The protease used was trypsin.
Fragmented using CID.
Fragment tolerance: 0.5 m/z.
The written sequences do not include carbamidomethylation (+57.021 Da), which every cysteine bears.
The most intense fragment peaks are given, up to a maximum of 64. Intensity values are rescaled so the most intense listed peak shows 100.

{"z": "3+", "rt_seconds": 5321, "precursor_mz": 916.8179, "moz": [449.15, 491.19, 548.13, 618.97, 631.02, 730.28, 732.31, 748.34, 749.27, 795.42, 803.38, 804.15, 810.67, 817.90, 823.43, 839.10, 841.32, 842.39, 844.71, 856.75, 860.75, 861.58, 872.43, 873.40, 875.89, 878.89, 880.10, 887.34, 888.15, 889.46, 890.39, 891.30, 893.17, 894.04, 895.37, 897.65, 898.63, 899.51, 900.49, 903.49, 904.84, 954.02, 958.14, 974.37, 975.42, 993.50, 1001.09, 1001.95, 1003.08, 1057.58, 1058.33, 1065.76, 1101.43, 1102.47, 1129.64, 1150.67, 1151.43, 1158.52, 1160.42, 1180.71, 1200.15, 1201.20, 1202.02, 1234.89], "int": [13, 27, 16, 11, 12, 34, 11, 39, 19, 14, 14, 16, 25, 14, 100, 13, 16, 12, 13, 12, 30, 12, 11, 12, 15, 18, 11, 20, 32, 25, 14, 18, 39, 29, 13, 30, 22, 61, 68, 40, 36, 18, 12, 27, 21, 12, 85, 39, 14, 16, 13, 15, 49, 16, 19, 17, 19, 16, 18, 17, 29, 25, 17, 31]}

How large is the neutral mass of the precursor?
2747.432 Da, calculated as (m/z − 1.00728) × 3.

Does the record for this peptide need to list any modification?
No, none.

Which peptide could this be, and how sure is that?
YWVVSLPVQTSGSALWNQLQGSISK
Certainty: very high, 99%
Other candidates: nothing close

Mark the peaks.
491.19 -> y5; 732.31 -> y7; 974.37 -> y9; 1160.42 -> y10; 839.10 -> y16++; 1001.09 -> y19++; 1057.58 -> y20++; 1101.43 -> y21++; 1150.67 -> y22++; 1200.15 -> y23++; 449.15 -> b3; 548.13 -> b4; 748.34 -> b6; 888.15 -> b16++; 1065.76 -> b19++; 1129.64 -> b20++; 730.28 -> b6-H2O; 749.27 -> b6 isotope; 975.42 -> y9 isotope

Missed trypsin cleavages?
No missed sites.

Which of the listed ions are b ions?
b3, b4, b6, b16, b19 and b20.

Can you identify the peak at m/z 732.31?
The peak at m/z 732.31 is y7: the last 7 residues (LQGSISK), charge 1+.